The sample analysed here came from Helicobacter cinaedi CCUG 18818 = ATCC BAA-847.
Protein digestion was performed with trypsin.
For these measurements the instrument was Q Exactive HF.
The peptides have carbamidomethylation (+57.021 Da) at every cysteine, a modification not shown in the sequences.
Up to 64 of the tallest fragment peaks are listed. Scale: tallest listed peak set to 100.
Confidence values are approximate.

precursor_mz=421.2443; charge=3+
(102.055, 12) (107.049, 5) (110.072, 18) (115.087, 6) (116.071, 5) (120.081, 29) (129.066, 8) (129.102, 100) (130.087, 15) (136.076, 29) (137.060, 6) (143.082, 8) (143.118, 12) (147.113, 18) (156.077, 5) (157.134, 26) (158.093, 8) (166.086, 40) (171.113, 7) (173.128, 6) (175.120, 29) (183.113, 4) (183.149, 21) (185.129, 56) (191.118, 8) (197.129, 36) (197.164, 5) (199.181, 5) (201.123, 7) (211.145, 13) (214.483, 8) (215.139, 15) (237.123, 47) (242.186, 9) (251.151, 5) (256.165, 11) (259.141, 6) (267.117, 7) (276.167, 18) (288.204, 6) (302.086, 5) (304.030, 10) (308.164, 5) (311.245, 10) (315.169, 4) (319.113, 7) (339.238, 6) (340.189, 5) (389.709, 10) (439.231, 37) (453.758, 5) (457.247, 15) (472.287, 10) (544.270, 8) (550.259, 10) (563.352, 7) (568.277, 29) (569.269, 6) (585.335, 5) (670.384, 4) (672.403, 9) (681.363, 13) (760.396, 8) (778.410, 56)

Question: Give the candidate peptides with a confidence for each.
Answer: EIIKPIEYTR (0.99)

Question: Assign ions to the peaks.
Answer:
102.055,a1
136.076,imm Y
158.093,y1-NH3
175.120,y1
215.139,a2
259.141,y2-NH3
276.167,y2
339.238,internal-IKP
340.189,internal-PIE
389.709,y6^2
439.231,y3
453.758,y7^2
550.259,y4-H2O
563.352,b5-H2O
568.277,y4
681.363,y5
760.396,y6-H2O
778.410,y6